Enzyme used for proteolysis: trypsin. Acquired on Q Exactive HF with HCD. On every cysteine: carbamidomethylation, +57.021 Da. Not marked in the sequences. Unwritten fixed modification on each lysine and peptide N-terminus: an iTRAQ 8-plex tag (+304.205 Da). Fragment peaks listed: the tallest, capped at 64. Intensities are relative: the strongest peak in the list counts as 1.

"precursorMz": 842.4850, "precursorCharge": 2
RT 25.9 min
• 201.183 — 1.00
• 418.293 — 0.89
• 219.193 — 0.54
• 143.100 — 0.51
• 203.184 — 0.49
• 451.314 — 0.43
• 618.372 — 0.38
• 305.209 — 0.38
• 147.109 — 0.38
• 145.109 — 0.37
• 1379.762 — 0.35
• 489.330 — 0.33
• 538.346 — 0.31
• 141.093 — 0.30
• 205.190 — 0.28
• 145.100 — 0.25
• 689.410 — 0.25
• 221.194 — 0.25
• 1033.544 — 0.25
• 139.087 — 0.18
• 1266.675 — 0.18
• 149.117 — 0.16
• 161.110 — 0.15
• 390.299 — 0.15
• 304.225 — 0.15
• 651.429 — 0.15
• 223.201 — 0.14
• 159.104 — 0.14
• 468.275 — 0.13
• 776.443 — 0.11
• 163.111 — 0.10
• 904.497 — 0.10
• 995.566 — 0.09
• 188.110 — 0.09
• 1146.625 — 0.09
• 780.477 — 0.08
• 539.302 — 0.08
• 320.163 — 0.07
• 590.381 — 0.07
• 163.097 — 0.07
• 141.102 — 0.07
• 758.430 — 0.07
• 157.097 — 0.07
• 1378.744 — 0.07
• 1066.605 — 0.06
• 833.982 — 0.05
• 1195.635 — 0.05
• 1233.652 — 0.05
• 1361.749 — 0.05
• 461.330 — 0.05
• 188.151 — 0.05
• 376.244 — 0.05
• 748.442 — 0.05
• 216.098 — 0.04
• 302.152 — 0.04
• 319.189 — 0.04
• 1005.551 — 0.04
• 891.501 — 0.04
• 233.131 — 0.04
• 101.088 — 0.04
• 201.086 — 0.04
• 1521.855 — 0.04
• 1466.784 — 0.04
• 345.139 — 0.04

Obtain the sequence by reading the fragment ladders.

Given a precursor m/z of 842.4850 and a charge of 2+, the neutral mass equals 1682.955 Da.

From the C-terminus, the y series, with water plus one proton (19.018) as its origin:
y1 451.314: +432.296 = K(+304.21)
y2 538.346: +87.032 = S
y3 651.429: +113.083 = L/I
y4 780.477: +129.048 = E
y6 995.566: +215.089 = possibly N + T, or Q + S (order not shown)
y7 1066.605: +71.039 = A
y8 1195.635: +129.030 = E
y9 1266.675: +71.040 = A
Spacing between the final y ion and MH+: 417.29 = L/I with the terminal +304.21

b ladder, starting at 1.007 for a proton, read from the N-terminus:
b1 418.293: +417.286 = L/I with the terminal +304.21
b2 489.330: +71.037 = A
b3 618.372: +129.042 = E
b4 689.410: +71.038 = A
b5 776.443: +87.033 = S
b6 904.497: +128.054 = Q
b7 1033.544: +129.047 = E
b8 1146.625: +113.081 = L/I
b9 1233.652: +87.027 = S
How far from the last b ion to MH+ minus water? 432.30 = K(+304.21)

Answer: the peptide is LAEASQEISK, with calculated mass 1682.966 Da. Note that the steps do not separate L from I.

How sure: 0.99
Peak annotations:
* 305.209 = tag ion
* 345.139 = int(SQE)
* 390.299 = a1
* 418.293 = b1
* 451.314 = y1
* 461.330 = a2
* 489.330 = b2
* 538.346 = y2
* 590.381 = a3
* 618.372 = b3
* 651.429 = y3
* 689.410 = b4
* 748.442 = a5
* 758.430 = b5-H2O
* 776.443 = b5
* 780.477 = y4
* 833.982 = parent-NH3++
* 891.501 = y5-NH3
* 904.497 = b6
* 995.566 = y6
* 1005.551 = a7
* 1033.544 = b7
* 1066.605 = y7
* 1146.625 = b8
* 1195.635 = y8
* 1233.652 = b9
* 1266.675 = y9